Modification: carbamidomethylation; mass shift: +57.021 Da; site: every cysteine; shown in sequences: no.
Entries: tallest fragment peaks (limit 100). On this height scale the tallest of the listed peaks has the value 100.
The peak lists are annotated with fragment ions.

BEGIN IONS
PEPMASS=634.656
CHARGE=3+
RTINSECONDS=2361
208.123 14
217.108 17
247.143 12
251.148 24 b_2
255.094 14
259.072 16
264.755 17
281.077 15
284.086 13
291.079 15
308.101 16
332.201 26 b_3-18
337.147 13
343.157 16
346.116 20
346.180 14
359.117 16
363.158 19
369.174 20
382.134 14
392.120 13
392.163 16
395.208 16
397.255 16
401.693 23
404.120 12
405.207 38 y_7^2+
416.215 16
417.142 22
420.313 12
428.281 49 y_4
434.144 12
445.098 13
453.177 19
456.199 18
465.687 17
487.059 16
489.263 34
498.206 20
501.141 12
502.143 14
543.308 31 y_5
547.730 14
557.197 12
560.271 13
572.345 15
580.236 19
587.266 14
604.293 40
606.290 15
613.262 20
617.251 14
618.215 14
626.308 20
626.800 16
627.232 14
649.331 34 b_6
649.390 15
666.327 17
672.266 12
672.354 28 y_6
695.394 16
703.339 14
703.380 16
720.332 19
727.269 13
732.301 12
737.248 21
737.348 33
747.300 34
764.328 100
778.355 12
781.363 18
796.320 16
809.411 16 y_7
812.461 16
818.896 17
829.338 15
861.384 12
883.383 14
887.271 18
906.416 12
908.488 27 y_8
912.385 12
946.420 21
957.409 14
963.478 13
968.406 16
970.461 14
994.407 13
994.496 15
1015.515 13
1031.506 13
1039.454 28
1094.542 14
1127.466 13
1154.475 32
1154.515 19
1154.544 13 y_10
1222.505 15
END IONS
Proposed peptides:
- HLVANNVDMVHEDAPLK (0.90)
Modifications: none | Chemical formula: C82H132N24O26S | Calculated mass: 1900.9465 Da | Bonds covered: 8 of 16 | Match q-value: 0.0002 | Precursor neutral mass: 1900.946 Da

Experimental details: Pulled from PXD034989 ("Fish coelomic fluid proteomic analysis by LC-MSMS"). Digest: trypsin. MS/MS acquired on timsTOF Pro.